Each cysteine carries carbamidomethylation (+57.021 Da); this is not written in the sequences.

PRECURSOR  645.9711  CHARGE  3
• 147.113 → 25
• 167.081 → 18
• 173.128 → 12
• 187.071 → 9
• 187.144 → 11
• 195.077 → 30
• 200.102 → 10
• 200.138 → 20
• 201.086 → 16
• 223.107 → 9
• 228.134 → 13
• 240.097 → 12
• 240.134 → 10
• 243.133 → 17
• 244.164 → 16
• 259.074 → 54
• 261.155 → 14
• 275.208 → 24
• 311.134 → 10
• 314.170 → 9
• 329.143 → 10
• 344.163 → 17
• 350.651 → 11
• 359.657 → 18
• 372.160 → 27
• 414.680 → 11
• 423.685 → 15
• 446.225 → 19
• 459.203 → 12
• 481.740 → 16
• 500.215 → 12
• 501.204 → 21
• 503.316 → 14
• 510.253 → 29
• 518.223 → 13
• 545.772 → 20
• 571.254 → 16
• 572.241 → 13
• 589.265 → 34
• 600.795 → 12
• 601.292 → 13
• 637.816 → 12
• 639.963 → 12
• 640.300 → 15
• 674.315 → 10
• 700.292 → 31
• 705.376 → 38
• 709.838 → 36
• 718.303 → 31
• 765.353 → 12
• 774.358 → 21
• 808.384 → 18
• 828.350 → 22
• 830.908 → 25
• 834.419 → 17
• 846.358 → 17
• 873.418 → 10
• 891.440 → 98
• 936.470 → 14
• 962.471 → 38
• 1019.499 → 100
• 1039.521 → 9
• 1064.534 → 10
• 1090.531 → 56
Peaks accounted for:
- y1, 147.113
- y2, 275.208
- y4, 503.316
- y6, 705.376
- y7, 834.419
- y8, 891.440
- y8++, 446.225
- y9, 962.471
- y9++, 481.740
- y10, 1019.499
- y10++, 510.253
- y11, 1090.531
- y11++, 545.772
- y13++, 674.315
- y14++, 709.838
- y15++, 774.358
- y16++, 830.908
- b4, 518.223
- b5, 589.265
- b6, 718.303
- b7, 846.358
- y8-H2O, 873.418
- y12-H2O++, 600.795
- y12-NH3++, 601.292
- y15-H2O++, 765.353
- b2-NH3, 259.074
- b3-NH3, 372.160
- b4-H2O, 500.215
- b4-NH3, 501.204
- b5-H2O, 571.254
- b5-NH3, 572.241
- b6-H2O, 700.292
- b7-H2O, 828.350
- p-H2O+++, 639.963
- p-NH3+++, 640.300
- internal GE, 187.071
- internal QA, 200.102
- internal EA, 201.086
- internal LE, 243.133
- internal AEQ-H2O, 311.134
- internal LEA, 314.170
- internal AEQ, 329.143
Shortlist:
#1 QM[Oxidation]LEAEQAGAGESDEVKK | 0.99
Formula: C78H130N22O33S; Calculated mass: 1934.8891 Da; Mass error: +1.2 ppm; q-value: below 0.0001; Precursor neutral mass: 1934.891 Da; Order not fixed by the main ion series: Q1-M2, S13-D14, E15-V16

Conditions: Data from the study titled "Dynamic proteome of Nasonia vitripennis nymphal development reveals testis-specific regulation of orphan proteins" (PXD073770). Organism(s): Nasonia vitripennis. Protease: trypsin. Acquisition instrument: Q Exactive HF.